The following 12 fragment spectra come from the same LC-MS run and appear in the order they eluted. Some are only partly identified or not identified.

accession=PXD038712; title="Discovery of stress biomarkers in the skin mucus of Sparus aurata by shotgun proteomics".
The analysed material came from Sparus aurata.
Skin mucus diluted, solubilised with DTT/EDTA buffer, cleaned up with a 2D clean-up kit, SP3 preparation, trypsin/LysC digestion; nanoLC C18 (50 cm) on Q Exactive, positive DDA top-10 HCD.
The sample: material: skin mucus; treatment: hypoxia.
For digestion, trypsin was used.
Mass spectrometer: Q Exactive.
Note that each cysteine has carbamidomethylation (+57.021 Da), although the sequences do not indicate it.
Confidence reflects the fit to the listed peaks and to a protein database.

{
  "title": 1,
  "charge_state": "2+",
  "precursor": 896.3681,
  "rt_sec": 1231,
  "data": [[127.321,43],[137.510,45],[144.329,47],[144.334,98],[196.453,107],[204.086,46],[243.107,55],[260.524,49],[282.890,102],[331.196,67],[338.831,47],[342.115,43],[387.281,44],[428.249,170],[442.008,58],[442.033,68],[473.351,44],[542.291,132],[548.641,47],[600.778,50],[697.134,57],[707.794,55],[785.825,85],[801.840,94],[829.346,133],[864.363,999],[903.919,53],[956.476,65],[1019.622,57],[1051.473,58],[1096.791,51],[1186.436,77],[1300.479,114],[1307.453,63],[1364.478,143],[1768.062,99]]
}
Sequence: (+42.01)-M(+15.99)NQCEDREEGGPPSK (99%)
Intensity explained: 55%
Observed mass: 1790.722 Da
Residues whose order the peaks leave open: N2-C4, E5-D6, R7-E9, P13-K15
Marked peaks:
mz,ion
331.196,y3+
428.249,y4+
542.291,y6+
956.476,y9+
600.778,y11++
801.840,y14++
1307.453,b10+
1364.478,b11+
1186.436,b9-CH4SO+
1300.479,b11-CH4SO+
864.363,prec-CH4SO++

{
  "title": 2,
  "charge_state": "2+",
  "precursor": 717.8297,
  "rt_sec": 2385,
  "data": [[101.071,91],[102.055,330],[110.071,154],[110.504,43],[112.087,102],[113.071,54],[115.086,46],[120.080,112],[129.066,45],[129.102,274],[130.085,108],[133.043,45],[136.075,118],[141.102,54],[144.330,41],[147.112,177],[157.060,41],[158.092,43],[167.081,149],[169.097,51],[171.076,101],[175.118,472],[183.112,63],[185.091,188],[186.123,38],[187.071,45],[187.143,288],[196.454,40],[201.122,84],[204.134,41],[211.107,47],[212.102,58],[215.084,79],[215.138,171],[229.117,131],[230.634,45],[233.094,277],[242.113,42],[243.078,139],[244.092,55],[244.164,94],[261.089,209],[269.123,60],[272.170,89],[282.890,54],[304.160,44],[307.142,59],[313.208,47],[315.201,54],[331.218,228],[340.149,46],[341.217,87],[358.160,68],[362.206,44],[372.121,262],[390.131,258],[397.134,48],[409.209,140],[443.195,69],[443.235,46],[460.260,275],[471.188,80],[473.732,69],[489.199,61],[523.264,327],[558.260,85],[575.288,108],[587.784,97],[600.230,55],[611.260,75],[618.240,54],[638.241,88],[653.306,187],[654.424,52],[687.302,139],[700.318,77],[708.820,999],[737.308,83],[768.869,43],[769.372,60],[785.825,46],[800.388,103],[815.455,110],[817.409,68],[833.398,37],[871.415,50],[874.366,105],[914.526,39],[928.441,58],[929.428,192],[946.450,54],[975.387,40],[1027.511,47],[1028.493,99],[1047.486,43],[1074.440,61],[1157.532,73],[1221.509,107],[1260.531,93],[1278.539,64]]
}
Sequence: EMEVELEDERR (99%)
Intensity explained: 57%
Source protein: Myosin-9 (MYH9, A0A671YDP7)
Observed mass: 1433.645 Da
Residues whose order the peaks leave open: L6-E7
Marked peaks:
mz,ion
175.118,y1+
331.218,y2+
460.260,y3+
575.288,y4+
817.409,y6+
409.209,y6++
946.450,y7+
473.732,y7++
523.264,y8++
587.784,y9++
653.306,y10++
261.089,b2+
390.131,b3+
489.199,b4+
618.240,b5+
975.387,b8+
1260.531,b10+
158.092,y1-NH3+
313.208,y2-H2O+
443.235,y3-NH3+
558.260,y4-NH3+
687.302,y5-NH3+
800.388,y6-NH3+
928.441,y7-H2O+
929.428,y7-NH3+
1027.511,y8-H2O+
1028.493,y8-NH3+
1157.532,y9-NH3+
243.078,b2-H2O+
372.121,b3-H2O+
471.188,b4-H2O+
600.230,b5-H2O+
102.055,a1+
233.094,a2+
708.820,prec-H2O++
201.122,int(EV-CO)
211.107,int(EV-H2O)
229.117,int(EV)
340.149,int(EVE-H2O)
358.160,int(EVE)
112.087,Imm-R-NH3

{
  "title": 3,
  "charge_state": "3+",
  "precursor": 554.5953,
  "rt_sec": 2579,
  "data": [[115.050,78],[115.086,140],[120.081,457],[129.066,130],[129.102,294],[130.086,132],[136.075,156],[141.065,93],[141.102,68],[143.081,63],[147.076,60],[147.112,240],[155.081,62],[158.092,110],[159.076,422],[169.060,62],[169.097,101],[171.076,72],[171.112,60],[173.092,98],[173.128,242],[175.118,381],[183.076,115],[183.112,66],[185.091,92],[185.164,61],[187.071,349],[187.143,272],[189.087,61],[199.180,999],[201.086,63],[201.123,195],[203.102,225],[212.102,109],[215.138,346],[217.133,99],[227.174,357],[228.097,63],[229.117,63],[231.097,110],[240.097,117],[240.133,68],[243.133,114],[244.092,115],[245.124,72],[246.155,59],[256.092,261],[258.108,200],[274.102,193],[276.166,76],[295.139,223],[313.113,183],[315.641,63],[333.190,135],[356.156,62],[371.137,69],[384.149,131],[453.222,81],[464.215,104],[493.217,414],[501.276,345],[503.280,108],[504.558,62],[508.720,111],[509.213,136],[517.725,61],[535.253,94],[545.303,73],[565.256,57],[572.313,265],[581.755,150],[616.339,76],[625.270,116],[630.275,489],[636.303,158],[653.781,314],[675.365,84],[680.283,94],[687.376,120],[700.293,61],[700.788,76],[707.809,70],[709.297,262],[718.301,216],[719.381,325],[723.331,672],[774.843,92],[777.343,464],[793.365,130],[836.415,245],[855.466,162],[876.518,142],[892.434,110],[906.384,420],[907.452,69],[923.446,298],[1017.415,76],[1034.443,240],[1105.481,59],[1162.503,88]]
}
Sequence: ILEGSGAQEFHCSAR (99%)
Intensity explained: 37%
Source protein: Copper homeostasis protein cutC homolog (CUTC, A0A671YE60)
Observed mass: 1660.764 Da
Residues whose order the peaks leave open: none
Marked peaks:
mz,ion
175.118,y1+
246.155,y2+
333.190,y3+
493.217,y4+
630.275,y5+
315.641,y5++
777.343,y6+
906.384,y7+
1034.443,y8+
517.725,y8++
1105.481,y9+
1162.503,y10+
581.755,y10++
625.270,y11++
653.781,y12++
718.301,y13++
774.843,y14++
227.174,b2+
158.092,y1-NH3+
1017.415,y8-NH3+
508.720,y8-H2O++
509.213,y8-NH3++
709.297,y13-H2O++
700.293,b13-NH3++
199.180,a2+
120.081,Imm-F
Probable co-eluting peptide: DASLSTAMGEK, 2+, precursor 555.26. Ions: y1+ 147.112, b2+ 187.071, b3+ 274.102, y4+ 464.215, y5+ 535.253, y6+ 636.303, y7+ 723.331, y8+ 836.415, y9+ 923.446

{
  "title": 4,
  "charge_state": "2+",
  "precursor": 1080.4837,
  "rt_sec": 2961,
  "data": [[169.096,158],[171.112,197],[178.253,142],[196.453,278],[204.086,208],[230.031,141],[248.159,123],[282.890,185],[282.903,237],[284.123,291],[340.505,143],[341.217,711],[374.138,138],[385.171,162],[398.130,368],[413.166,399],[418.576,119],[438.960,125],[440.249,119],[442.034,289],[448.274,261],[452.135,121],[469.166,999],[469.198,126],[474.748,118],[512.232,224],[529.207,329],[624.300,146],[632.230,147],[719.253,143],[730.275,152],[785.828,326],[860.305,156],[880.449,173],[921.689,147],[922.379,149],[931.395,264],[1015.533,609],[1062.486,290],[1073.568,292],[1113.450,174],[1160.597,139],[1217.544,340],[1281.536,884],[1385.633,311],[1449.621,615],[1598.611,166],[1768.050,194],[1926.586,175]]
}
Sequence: VAQPADEPAPAGPVSDEPM(+15.99)EH (90%)
Intensity explained: 33%
Source protein: Proteasome subunit alpha type (PSMA1, A0A671YN64)
Observed mass: 2158.953 Da
Residues whose order the peaks leave open: V1-A2, P4-E7, P8-A9, P10-A11, G12-V14, S15-E17, P18-H21
Marked peaks:
mz,ion
529.207,y4+
860.305,y7+
1113.450,y10+
1281.536,y12+
1449.621,y14+
931.395,y18++
171.112,b2+
1217.544,y12-CH4SO+
1385.633,y14-CH4SO+
922.379,y18-H2O++
284.123,int(PAD)
374.138,int(EPM(+15.99))
413.166,int(PADE)

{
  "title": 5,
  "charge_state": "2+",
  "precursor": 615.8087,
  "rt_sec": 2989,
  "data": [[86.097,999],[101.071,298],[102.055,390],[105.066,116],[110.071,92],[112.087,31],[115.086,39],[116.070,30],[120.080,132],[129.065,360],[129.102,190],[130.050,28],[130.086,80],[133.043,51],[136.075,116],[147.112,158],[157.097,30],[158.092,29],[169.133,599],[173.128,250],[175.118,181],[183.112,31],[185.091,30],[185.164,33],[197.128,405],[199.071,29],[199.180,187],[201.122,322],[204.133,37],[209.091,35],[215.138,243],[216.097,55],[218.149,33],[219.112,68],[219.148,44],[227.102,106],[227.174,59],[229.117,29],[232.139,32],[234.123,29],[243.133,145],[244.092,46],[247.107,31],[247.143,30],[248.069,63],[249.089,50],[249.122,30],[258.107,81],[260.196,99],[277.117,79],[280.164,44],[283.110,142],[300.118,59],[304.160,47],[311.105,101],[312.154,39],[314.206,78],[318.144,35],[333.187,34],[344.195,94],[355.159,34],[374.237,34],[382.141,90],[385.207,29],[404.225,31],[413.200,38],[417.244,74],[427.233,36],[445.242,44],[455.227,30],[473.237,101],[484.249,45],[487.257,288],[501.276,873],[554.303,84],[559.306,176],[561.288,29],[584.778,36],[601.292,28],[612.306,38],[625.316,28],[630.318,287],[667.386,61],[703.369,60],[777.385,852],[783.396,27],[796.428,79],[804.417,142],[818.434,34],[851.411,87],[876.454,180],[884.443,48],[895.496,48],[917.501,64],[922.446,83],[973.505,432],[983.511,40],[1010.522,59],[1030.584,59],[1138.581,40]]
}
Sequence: GAEPVFEPATGR (99%)
Intensity explained: 40%
Source protein: Aldehyde dehydrogenase 9 family, member A1a, tandem duplicate 1 (ALDH9A1, A0A671UY79)
Observed mass: 1229.603 Da
Residues whose order the peaks leave open: G1-A2
Marked peaks:
mz,ion
175.118,y1+
232.139,y2+
333.187,y3+
404.225,y4+
501.276,y5+
630.318,y6+
777.385,y7+
876.454,y8+
973.505,y9+
487.257,y9++
129.065,b2+
258.107,b3+
355.159,b4+
601.292,b6+
158.092,y1-NH3+
484.249,y5-NH3+
612.306,y6-H2O+
101.071,a2+
344.195,int(PVF)
473.237,int(EPVF)
102.055,Imm-E
112.087,Imm-R-NH3
120.080,Imm-F
Probable co-eluting peptide: M(+15.99)YAYEPSDIK, 2+, precursor 616.78. Ions: y1+ 147.112, y2+ 260.196, b2+ 311.105, b3+ 382.141, y5+ 559.306, y7+ 851.411, y8+ 922.446

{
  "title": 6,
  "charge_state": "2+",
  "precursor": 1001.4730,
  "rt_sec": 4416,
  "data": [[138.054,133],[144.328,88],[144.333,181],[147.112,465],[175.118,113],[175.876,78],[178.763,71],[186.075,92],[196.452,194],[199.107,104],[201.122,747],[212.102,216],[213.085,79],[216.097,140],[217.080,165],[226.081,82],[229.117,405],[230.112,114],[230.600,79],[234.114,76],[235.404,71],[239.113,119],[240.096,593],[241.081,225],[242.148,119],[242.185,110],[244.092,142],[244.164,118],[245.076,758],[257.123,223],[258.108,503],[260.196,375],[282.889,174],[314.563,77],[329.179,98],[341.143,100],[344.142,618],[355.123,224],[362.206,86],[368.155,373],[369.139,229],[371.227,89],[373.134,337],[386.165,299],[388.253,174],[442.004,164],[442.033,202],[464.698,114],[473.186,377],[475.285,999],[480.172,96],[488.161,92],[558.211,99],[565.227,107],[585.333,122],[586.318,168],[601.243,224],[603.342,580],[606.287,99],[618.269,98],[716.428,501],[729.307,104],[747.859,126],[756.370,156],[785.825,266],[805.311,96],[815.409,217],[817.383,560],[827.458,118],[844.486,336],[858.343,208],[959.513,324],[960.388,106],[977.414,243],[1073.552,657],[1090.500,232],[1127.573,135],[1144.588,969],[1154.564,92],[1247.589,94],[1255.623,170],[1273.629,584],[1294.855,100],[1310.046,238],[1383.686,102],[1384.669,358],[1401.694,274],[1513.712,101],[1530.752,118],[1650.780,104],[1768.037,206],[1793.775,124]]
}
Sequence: DLDEQQEANDQLQSQLK (99%)
Intensity explained: 68%
Source protein: Cingulin like 1 (CGNL1, A0A671YK15)
Observed mass: 2000.931 Da
Residues whose order the peaks leave open: D1-L2
Marked peaks:
mz,ion
147.112,y1+
260.196,y2+
388.253,y3+
475.285,y4+
603.342,y5+
716.428,y6+
844.486,y7+
959.513,y8+
1073.552,y9+
1144.588,y10+
1273.629,y11+
1401.694,y12+
229.117,b2+
344.142,b3+
473.186,b4+
601.243,b5+
729.307,b6+
858.343,b7+
242.185,y2-H2O+
371.227,y3-NH3+
585.333,y5-H2O+
586.318,y5-NH3+
827.458,y7-NH3+
1127.573,y10-NH3+
1255.623,y11-H2O+
1383.686,y12-H2O+
1384.669,y12-NH3+
756.370,y13-H2O++
201.122,a2+
216.097,int(QS)
217.080,int(DE-CO)
230.112,int(EQ-CO)
240.096,int(EQ-H2O)
242.148,int(QL)
244.092,int(DQ)
245.076,int(DE)
257.123,int(QQ)
258.108,int(EQ)
329.179,int(LQS)
355.123,int(DEQ-H2O)
368.155,int(EQQ-H2O)
373.134,int(DEQ)
386.165,int(EQQ)

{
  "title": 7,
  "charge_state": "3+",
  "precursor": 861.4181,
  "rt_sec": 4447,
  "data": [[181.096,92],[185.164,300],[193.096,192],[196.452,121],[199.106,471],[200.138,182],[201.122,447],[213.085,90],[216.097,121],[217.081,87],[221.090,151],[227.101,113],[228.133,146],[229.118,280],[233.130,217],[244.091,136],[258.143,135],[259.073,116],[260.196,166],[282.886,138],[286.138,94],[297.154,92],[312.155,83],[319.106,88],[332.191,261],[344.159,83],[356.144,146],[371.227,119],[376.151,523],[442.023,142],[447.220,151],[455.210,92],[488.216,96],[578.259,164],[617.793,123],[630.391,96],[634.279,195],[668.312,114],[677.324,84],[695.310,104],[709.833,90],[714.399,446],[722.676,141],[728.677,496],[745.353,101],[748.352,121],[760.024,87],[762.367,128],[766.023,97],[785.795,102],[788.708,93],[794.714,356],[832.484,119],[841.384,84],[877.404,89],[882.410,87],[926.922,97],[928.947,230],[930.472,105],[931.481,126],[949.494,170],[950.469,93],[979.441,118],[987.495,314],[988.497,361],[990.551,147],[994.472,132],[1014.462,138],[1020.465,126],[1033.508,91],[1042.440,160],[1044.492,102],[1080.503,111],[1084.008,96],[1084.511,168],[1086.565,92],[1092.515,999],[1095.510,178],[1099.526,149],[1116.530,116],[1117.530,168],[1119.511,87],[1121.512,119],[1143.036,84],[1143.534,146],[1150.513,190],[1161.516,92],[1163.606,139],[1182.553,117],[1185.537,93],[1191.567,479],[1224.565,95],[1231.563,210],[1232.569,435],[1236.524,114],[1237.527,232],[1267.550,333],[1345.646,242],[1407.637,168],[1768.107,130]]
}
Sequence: SLPTPTEGVRHEQAETTAVMDGQK (90%)
Intensity explained: 26%
Source protein: Methylosome subunit pICln (CLNS1A, A0A671UA57)
Observed mass: 2581.232 Da
Residues whose order the peaks leave open: S1-L2, P5-E7, G8-H11, E12-A18, G22-K24
Marked peaks:
mz,ion
332.191,y3+
447.220,y4+
578.259,y5+
677.324,y6+
1407.637,y13+
928.947,y17++
1092.515,y20++
1143.036,y21++
762.367,y21+++
1191.567,y22++
794.714,y22+++
201.122,b2+
258.143,y2-NH3+
695.310,y13-H2O++
1084.008,y20-NH3++
1182.553,y22-H2O++
1117.530,b21-NH3++
286.138,int(EGV)
1084.511,y20-NH3++ iso1
1143.534,y21++ iso1
Probable co-eluting peptide: VEM(+15.99)IDEGSEPEEVIK, 2+, precursor 860.40. Ions: b2+ 229.118, y2+ 260.196, b3+ 376.151, y6+ 714.399, y8+ 930.472, y9+ 987.495, y10+ 1116.530, y11+ 1231.563

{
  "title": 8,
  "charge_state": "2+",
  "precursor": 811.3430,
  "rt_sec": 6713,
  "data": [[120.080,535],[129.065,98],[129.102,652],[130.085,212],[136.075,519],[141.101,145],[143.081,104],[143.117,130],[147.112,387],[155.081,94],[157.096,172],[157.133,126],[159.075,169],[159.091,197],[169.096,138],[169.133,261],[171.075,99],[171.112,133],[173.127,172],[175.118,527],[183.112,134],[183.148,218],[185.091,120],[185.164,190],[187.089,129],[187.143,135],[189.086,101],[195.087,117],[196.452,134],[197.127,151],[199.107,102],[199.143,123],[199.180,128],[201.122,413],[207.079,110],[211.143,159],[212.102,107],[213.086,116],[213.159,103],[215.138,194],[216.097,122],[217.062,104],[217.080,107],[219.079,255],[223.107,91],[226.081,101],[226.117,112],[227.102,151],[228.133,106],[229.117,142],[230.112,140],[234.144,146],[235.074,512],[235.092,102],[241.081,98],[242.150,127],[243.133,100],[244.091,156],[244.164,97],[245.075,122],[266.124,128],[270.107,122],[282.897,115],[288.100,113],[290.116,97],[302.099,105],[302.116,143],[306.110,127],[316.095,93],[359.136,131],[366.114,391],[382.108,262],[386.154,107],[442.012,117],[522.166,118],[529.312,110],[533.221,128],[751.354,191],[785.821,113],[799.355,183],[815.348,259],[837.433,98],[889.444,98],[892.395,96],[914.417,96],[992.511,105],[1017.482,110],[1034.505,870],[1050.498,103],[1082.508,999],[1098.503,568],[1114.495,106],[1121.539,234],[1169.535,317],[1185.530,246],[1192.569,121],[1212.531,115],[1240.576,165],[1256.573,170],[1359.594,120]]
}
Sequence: M(+15.99)SMASPSVGSM(+15.99)FMAR (45%); alternatively M(+15.99)SMASPSVGSMFM(+15.99)AR (35%); alternatively M(+15.99)SM(+15.99)ASPSVGSMFMAR (10%)
These differ only in where the modification sits.
Source protein: Keratin 5 (LOC115584555, A0A671UA90)
Observed mass: 1620.671 Da
Marked peaks for the leading candidate:
mz,ion
175.118,y1+
815.348,y7+
914.417,y8+
1098.503,y10+
1185.530,y11+
1256.573,y12+
235.074,b2+
366.114,b3+
751.354,y7-CH4SO+
1034.505,y10-CH4SO+
1121.539,y11-CH4SO+
1192.569,y12-CH4SO+
171.075,b2-CH4SO+
217.062,b2-H2O+
302.116,b3-CH4SO+
207.079,a2+
120.080,Imm-F

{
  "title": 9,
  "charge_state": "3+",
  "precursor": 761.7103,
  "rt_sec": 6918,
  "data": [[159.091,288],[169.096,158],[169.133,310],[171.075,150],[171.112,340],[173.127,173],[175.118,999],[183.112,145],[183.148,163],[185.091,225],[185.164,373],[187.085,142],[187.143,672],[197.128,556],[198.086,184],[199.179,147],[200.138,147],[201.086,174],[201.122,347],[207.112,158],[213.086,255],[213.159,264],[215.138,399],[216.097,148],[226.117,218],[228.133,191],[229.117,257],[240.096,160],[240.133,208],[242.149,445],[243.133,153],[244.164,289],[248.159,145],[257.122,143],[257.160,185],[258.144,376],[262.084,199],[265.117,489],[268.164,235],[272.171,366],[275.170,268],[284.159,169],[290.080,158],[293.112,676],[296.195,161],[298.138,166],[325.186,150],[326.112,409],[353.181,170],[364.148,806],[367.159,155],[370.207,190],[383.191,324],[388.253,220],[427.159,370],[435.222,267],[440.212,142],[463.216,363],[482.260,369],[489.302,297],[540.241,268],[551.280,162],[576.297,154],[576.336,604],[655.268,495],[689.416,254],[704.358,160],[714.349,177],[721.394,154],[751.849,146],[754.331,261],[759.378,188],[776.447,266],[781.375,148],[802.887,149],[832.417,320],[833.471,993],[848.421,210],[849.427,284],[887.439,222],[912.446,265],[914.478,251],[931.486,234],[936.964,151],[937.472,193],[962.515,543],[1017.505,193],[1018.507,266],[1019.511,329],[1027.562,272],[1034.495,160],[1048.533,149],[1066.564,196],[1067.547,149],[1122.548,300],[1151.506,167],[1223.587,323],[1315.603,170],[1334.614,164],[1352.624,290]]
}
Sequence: YEAVLQQVETCEGSLSTLQK (99%)
Intensity explained: 33%
Source protein: Olfactomedin-like (LOC115586035, A0A671WGU0)
Observed mass: 2282.109 Da
Residues whose order the peaks leave open: Y1-E2, Q19-K20
Marked peaks:
mz,ion
275.170,y2+
388.253,y3+
489.302,y4+
576.336,y5+
689.416,y6+
776.447,y7+
833.471,y8+
962.515,y9+
1122.548,y10+
1223.587,y11+
1352.624,y12+
293.112,b2+
364.148,b3+
463.216,b4+
576.297,b5+
704.358,b6+
832.417,b7+
931.486,b8+
257.160,y2-H2O+
258.144,y2-NH3+
1334.614,y12-H2O+
781.375,y14-H2O++
265.117,a2+
435.222,a4+
370.207,int(LQQ)

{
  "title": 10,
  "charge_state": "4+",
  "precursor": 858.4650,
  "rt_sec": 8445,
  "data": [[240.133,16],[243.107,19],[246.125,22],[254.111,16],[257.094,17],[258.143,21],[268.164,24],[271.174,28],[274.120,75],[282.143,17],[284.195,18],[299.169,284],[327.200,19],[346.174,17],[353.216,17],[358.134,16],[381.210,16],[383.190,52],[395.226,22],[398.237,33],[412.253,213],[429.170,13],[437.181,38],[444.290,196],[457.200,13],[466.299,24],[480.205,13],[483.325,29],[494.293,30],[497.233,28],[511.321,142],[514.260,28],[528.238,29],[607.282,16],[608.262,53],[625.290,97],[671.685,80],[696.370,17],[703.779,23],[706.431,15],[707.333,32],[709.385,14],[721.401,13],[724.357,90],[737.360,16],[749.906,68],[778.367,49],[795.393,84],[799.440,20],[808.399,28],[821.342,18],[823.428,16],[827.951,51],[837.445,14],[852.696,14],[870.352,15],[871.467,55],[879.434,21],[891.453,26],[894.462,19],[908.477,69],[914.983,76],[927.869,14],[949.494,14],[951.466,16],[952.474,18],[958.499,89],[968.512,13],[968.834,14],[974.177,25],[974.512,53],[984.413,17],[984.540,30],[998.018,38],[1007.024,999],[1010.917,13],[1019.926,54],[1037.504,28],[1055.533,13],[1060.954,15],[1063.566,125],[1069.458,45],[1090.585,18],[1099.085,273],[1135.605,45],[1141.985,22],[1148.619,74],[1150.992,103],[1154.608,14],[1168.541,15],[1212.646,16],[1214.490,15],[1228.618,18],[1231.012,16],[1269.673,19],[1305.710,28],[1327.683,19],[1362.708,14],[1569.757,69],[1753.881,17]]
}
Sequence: NLALVPVADNQVALPSSSGVGAMVRPVTGADVGIR (99%)
Intensity explained: 69%
Source protein: Syndecan binding protein (syntenin) 2 (sdcbp2, A0A671WV36)
Observed mass: 3429.831 Da
Residues whose order the peaks leave open: N1-A3, P6-V7, A8-D9, A22-R25, P26-D31, V32-R35
Marked peaks:
mz,ion
444.290,y4+
984.540,y10+
721.401,y14++
749.906,y15++
799.440,y16++
827.951,y17++
871.467,y18++
914.983,y19++
958.499,y20++
1007.024,y21++
671.685,y21+++
1063.566,y22++
709.385,y22+++
1099.085,y23++
1148.619,y24++
1212.646,y25++
1269.673,y26++
1362.708,y28++
974.177,y30+++
299.169,b3+
412.253,b4+
511.321,b5+
1135.605,b11+
1305.710,b13+
949.494,y20-H2O++
998.018,y21-H2O++
282.143,b3-NH3+
395.226,b4-NH3+
494.293,b5-NH3+
271.174,a3+
483.325,a5+
240.133,int(VTG-H2O)
243.107,int(NQ)
258.143,int(VTG)
268.164,int(PVA)
284.195,int(ALV)
358.134,int(DNQ)
383.190,int(PVAD)
429.170,int(ADNQ)
457.200,int(DNQV)
497.233,int(PVADN)
625.290,int(PVADNQ)
974.512,y30+++ iso1

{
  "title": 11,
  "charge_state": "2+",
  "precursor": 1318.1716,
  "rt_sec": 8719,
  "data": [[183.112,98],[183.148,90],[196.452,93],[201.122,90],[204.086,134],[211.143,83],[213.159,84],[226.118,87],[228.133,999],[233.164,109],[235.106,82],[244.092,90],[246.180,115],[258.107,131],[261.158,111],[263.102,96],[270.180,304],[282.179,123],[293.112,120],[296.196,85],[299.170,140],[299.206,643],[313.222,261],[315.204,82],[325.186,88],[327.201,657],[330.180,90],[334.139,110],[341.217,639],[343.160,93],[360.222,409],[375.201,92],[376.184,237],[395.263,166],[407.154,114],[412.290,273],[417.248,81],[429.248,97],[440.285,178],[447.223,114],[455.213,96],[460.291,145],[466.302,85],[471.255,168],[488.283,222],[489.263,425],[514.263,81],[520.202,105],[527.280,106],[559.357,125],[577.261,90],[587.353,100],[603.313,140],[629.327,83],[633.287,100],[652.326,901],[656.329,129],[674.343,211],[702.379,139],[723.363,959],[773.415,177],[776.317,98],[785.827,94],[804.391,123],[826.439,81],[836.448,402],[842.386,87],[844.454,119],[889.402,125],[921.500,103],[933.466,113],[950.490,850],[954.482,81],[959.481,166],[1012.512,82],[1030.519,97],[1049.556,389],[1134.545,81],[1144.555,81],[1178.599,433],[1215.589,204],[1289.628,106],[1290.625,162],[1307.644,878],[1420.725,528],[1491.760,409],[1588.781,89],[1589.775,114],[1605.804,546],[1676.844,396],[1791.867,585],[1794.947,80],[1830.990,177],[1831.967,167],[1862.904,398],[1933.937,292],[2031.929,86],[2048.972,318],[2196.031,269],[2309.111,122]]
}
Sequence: VAGVLFDAADANAIEEVNLAYENVK (99%)
Intensity explained: 79%
Source protein: Cytoplasmic dynein 1 heavy chain 1 (DYNC1H1, A0A671V6I0)
Observed mass: 2634.329 Da
Residues whose order the peaks leave open: V1-G3, V24-K25
Marked peaks:
mz,ion
246.180,y2+
360.222,y3+
489.263,y4+
652.326,y5+
723.363,y6+
836.448,y7+
950.490,y8+
1049.556,y9+
1178.599,y10+
1307.644,y11+
1420.725,y12+
1491.760,y13+
1605.804,y14+
1676.844,y15+
1791.867,y16+
1862.904,y17+
1933.937,y18+
2048.972,y19+
2196.031,y20+
2309.111,y21+
228.133,b3+
327.201,b4+
440.285,b5+
587.353,b6+
702.379,b7+
773.415,b8+
844.454,b9+
959.481,b10+
1030.519,b11+
1144.555,b12+
1215.589,b13+
471.255,y4-H2O+
933.466,y8-NH3+
1289.628,y11-H2O+
1290.625,y11-NH3+
1588.781,y14-NH3+
2031.929,y19-NH3+
826.439,b9-H2O+
1012.512,b11-H2O+
299.206,a4+
412.290,a5+
559.357,a6+
213.159,int(VL)
233.164,int(LF-CO)
235.106,int(AY)
244.092,int(EN)
258.107,int(DAA)
261.158,int(LF)
263.102,int(FD)
270.180,int(GVL)
293.112,int(YE)
299.170,int(NAI)
334.139,int(FDA)
341.217,int(AGVL)
343.160,int(EVN)
376.184,int(LFD)
407.154,int(YEN)
417.248,int(GVLF)
447.223,int(LFDA)
1589.775,y14-NH3+ iso1

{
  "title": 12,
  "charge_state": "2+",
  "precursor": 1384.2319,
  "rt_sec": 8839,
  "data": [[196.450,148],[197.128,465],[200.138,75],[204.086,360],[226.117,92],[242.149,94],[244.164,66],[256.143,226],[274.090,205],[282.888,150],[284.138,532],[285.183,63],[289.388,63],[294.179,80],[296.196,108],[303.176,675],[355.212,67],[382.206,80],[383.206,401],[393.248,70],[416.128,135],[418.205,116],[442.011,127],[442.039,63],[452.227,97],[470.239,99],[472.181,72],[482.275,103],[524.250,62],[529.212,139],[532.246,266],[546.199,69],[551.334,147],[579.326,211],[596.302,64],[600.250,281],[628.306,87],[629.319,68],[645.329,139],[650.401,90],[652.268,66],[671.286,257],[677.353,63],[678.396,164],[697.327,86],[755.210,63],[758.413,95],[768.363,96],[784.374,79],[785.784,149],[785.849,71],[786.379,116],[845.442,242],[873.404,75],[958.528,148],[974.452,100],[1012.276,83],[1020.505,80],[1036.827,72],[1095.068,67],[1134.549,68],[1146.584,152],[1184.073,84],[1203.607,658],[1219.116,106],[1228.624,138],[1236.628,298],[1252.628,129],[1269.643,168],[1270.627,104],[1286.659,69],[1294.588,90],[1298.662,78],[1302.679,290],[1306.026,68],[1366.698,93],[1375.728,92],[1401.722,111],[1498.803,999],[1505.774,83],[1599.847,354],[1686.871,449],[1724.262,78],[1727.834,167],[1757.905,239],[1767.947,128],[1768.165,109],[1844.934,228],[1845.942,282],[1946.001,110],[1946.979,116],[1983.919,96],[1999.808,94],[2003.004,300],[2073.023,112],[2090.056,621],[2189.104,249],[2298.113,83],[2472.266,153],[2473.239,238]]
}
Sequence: VPVPWVSGTSASTPVVGGMLSLINDQR (99%)
Intensity explained: 62%
Source protein: Tripeptidyl-peptidase 1 (TPP1, A0A671XFY0)
Observed mass: 2766.449 Da
Residues whose order the peaks leave open: V1-P2, G18-M19, Q26-R27
Marked peaks:
mz,ion
303.176,y2+
418.205,y3+
532.246,y4+
645.329,y5+
758.413,y6+
845.442,y7+
958.528,y8+
1146.584,y10+
1203.607,y11+
1302.679,y12+
1498.803,y14+
1599.847,y15+
1686.871,y16+
1757.905,y17+
1844.934,y18+
1946.001,y19+
2003.004,y20+
2090.056,y21+
2189.104,y22+
1095.068,y22++
2472.266,y24+
1236.628,y24++
197.128,b2+
296.196,b3+
393.248,b4+
579.326,b5+
678.396,b6+
1269.643,b13+
1366.698,b14+
628.306,y5-NH3+
2073.023,y21-NH3+
551.334,a5+
650.401,a6+
1375.728,prec-NH3++
256.143,int(PW-CO)
284.138,int(PW)
294.179,int(PVP)
383.206,int(VPW)
470.239,int(PWVS)
482.275,int(VPWV)
1845.942,y18+ iso1